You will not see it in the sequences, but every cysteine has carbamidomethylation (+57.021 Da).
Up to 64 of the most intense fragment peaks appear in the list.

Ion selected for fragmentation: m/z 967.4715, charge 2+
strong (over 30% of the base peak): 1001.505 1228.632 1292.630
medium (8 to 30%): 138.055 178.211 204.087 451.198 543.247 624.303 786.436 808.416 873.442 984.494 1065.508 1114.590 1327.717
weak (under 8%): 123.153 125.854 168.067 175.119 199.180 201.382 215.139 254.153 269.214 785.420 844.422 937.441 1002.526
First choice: EGIENVNIQEMLLEM[Oxidation]R
Certainty: likely, 80%
Competing matches: EGIENVNIQEM[Oxidation]LLEMR - long shot, 10%
Observed mass: 1932.928 Da
Interpreted peaks (best match):
175.119	y1
451.198	y3
543.247	b5
624.303	b6-H2O
808.416	y6
937.441	y7
1001.505	y8-CH4SO
1065.508	y8
1114.590	y9-CH4SO
1228.632	y10-CH4SO
1292.630	y10

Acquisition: Species in the dataset: Spodoptera frugiperda and Trichoplusia ni. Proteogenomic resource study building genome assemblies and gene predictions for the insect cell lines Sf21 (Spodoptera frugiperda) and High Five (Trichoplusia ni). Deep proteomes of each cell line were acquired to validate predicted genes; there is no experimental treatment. The sample: strain: High Five; material: cells; extract: tryptic peptides, high pH reversed-phase prefractionated; method: MaxQuant Andromeda peak list, HCD FTMS. Digestion enzyme: trypsin. Fragment peaks have been charge-reduced to 1+ wherever their charge could be determined.